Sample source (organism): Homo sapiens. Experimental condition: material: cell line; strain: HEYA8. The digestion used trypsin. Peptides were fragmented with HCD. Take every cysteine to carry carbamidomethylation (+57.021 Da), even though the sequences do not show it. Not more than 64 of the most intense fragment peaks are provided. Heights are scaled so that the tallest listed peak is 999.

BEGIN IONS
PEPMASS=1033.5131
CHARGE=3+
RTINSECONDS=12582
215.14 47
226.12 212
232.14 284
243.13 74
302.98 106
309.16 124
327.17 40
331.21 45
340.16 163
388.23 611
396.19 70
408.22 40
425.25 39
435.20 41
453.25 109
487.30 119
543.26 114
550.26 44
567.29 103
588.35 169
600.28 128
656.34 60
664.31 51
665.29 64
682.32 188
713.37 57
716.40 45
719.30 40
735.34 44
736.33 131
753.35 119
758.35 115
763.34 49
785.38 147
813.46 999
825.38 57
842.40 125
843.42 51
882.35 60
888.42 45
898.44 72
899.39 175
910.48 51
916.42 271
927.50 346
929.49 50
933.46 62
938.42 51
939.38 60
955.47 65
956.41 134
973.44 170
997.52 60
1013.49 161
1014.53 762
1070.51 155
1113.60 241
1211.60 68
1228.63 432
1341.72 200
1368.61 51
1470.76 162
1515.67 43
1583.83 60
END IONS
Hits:
1. PQNLNDAYGPPSNFLEIDVSNPQTVGVGR 0.99
Modifications: none
Monoisotopic mass: 3097.5105 Da
Cleavages seen: 21 of 28
Protein's organism: Homo sapiens
Observed mass: 3097.517 Da
Order not fixed by the main ion series: P1-Q2, L4-N5, P10-N13, P22-Q23, G28-R29
What each peak is:
y_2: 232.14
y_3: 331.21
y_4: 388.23
y_5: 487.30
y_6: 588.35
y_8: 813.46
y_9: 927.50
y_10: 1014.53
y_11: 1113.60
y_12: 1228.63
y_13: 1341.72
y_14: 1470.76
y_15: 1583.83
b_2: 226.12
b_3: 340.16
b_5: 567.29
b_6: 682.32
b_7: 753.35
b_8: 916.42
b_9: 973.44
b_13: 1368.61
y_9-17: 910.48
y_12-17: 1211.60
b_5-17: 550.26
b_6-18: 664.31
b_6-17: 665.29
b_7-18: 735.34
b_7-17: 736.33
b_8-17: 899.39
b_9-17: 956.41
a_8: 888.42
internal-LE-28: 215.14
internal-LE: 243.13
internal-PQT-18: 309.16
internal-PQT: 327.17
internal-PPSN: 396.19
internal-PPSNF: 543.26
internal-PPSNFL: 656.34